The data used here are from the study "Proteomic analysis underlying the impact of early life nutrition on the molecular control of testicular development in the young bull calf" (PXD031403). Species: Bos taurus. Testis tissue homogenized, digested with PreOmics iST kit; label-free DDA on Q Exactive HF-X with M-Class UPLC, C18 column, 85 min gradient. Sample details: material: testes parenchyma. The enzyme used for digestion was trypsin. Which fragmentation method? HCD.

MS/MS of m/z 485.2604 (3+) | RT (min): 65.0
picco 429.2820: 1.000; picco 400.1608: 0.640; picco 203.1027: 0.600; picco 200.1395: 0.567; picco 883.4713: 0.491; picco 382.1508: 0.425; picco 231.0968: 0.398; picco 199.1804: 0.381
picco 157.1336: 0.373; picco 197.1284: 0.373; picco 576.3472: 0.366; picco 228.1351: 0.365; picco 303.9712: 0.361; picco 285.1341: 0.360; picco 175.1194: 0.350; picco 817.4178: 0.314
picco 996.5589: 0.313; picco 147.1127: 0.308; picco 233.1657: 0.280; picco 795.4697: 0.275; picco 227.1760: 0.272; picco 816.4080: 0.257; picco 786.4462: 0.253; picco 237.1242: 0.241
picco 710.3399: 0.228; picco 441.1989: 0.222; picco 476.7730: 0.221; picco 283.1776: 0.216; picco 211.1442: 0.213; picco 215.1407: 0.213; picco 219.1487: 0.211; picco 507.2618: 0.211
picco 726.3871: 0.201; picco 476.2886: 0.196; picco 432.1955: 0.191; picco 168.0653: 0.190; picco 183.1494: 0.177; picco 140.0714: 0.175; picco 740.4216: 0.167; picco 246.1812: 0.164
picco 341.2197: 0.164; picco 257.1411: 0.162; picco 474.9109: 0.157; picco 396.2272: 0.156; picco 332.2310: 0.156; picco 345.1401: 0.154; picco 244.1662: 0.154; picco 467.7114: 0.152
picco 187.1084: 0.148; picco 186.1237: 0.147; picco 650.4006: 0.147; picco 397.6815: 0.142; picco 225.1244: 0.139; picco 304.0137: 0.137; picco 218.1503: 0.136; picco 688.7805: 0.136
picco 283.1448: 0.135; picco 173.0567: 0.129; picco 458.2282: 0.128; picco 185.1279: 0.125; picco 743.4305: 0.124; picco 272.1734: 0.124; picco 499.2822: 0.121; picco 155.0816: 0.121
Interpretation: TENLLGSYFPK[+57.0215]K
Assignment confidence: leaning
Other candidates: TENLLGSYFPKK[+57.0215] [doubtful]
Protein: Proteasome activator complex subunit 1 (PSME1, Q4U5R3)
Location: 25-36
Taxon: Bos taurus
Marked peaks (top candidate):
147.1127 → y1
203.1027 → a2
215.1407 → y3++
231.0968 → b2
332.2310 → y2
341.2197 → int NLL
345.1401 → b3
429.2820 → y3
441.1989 → b4-NH3
458.2282 → b4
576.3472 → y4
883.4713 → y7
996.5589 → y8